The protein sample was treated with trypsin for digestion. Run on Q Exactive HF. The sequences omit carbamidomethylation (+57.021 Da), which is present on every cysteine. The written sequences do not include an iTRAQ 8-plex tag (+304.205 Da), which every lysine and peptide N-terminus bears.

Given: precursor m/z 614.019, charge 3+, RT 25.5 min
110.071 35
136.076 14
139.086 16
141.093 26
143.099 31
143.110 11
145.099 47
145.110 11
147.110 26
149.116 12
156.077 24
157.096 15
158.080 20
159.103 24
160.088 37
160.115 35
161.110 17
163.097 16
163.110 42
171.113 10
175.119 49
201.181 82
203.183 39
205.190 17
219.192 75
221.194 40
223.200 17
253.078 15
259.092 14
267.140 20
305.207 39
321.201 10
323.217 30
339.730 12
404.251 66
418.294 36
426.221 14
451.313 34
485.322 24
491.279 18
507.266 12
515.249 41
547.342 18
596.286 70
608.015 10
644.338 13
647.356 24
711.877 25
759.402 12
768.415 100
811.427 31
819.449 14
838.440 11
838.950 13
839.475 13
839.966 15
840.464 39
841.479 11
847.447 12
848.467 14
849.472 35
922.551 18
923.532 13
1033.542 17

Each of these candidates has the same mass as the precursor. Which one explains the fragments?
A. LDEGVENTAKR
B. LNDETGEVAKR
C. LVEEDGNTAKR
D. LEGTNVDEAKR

Choose D, LEGTNVDEAKR. Count of matched b and y ions: 4 for A, 5 for B, 4 for C and 9 for D.

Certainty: 99%
Peak assignments: y(1) 175.119, y(3)^2+ 339.730, y(4)^2+ 404.251, b(1) 418.294, b(2) 547.342, parent-H2O^3+ 608.015, y(9)^2+ 647.356, y(10)^2+ 711.877, b(5) 819.449, b(7) 1033.542